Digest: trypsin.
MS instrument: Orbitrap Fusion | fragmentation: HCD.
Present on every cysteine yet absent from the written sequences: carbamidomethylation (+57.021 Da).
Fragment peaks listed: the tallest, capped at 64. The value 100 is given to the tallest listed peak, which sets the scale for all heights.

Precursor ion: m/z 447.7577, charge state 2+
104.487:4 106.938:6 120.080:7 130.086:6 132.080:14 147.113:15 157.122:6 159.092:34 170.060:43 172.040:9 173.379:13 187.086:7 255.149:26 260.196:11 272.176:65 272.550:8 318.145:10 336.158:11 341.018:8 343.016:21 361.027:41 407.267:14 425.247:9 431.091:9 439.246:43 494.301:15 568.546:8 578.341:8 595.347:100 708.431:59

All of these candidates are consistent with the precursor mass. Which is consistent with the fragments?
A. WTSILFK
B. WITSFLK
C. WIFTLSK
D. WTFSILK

WITSFLK, option B.

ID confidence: confident, 99%
Peak identities: Imm-F (120.08); y1-NH3 (130.09); y1 (147.11); Imm-W (159.09); y2 (260.20); a2 (272.18); internal TSF-H2O (318.15); internal TSF (336.16); y3 (407.27); precursor-NH3(2+) (439.25); y4 (494.30); y5 (595.35); y6 (708.43)